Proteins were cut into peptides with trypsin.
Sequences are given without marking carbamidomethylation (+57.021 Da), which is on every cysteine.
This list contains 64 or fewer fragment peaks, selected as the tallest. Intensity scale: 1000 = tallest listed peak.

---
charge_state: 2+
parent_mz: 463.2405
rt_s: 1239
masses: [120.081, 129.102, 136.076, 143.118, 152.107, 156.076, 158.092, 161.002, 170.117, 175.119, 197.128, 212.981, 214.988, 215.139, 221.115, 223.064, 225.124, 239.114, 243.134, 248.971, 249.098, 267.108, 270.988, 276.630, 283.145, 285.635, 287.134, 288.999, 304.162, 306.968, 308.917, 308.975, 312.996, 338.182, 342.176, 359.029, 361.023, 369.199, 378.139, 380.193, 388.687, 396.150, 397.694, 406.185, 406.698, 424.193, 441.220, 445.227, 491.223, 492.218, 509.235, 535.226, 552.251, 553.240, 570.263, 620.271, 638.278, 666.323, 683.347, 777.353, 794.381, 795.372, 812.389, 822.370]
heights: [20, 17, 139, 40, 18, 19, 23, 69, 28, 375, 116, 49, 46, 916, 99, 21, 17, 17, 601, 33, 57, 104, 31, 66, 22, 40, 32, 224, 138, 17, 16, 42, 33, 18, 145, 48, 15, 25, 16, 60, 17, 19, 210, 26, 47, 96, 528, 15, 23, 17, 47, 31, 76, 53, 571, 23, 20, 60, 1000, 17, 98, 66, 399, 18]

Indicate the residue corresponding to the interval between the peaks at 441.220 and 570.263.
That is a gap of 129.043, so it matches glutamate (E) (residue mass 129.043).

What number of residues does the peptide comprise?
Number of residues: 7.

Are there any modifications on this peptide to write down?
No modification to report.

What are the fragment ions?
175.12 -> y1 | 304.16 -> y2 | 441.22 -> y3 | 570.26 -> y4 | 285.64 -> y4++ | 683.35 -> y5 | 342.18 -> y5++ | 812.39 -> y6 | 406.70 -> y6++ | 243.13 -> b2 | 158.09 -> y1-NH3 | 287.13 -> y2-NH3 | 424.19 -> y3-NH3 | 552.25 -> y4-H2O | 553.24 -> y4-NH3 | 276.63 -> y4-H2O++ | 666.32 -> y5-NH3 | 794.38 -> y6-H2O | 397.69 -> y6-H2O++ | 225.12 -> b2-H2O | 215.14 -> a2 | 239.11 -> EH-CO internal | 249.10 -> EH-H2O internal | 267.11 -> EH internal | 378.14 -> EHE-H2O internal | 380.19 -> IEH internal | 396.15 -> EHE internal | 509.24 -> EIEH internal

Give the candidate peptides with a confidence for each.
1. LEIEHER (confidence 0.99)

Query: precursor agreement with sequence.
Calculated m/z: 463.2405; error: -0.1 ppm.

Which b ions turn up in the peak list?
b2.

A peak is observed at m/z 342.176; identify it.
The ion observed at m/z 342.176 is y5++. It represents the last 5 residues (IEHER), charge 2+.

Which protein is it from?
Sensory/regulatory protein RpfC (GCM10007049_01940, A0A918UJ71, Echinicola pacifica), residues 261 to 267.